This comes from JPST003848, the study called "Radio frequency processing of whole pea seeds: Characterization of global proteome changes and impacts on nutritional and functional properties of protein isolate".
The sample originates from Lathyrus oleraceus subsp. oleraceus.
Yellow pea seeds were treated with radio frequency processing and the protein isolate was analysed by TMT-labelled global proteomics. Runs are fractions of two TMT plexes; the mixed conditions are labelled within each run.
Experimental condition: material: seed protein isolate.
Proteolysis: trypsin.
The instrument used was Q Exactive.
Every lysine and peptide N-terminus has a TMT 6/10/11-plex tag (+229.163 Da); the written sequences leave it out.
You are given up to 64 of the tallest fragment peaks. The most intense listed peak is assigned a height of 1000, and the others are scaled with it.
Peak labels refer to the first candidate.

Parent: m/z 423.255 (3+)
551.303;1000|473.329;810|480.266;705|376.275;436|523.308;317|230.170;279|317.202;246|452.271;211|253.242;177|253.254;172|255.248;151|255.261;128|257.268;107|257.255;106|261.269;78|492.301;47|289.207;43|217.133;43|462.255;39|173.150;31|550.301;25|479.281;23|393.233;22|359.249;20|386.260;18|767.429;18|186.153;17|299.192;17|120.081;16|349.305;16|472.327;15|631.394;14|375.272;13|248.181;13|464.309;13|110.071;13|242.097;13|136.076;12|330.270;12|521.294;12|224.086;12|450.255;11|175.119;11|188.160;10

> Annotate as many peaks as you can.
m/z 551.303: b3
m/z 473.329: y2
m/z 480.266: b2
m/z 376.275: y1
m/z 523.308: a3
m/z 230.170: whole tag
m/z 317.202: b1
m/z 452.271: a2
m/z 289.207: a1
m/z 462.255: b2-H2O
m/z 359.249: y1-NH3
m/z 120.081: imm. F
m/z 136.076: imm. Y

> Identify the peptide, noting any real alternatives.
{"SYAPFPK": "95%"}

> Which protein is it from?
DUF3700 domain-containing protein (KIW84_063299, A0A9D5A732, Pisum sativum), residues 181 to 187.

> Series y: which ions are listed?
y1 and y2.

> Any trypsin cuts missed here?
It has none.

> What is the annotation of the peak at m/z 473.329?
The identity of the m/z 473.329 peak is y2: the last 2 residues (PK), charge 1+.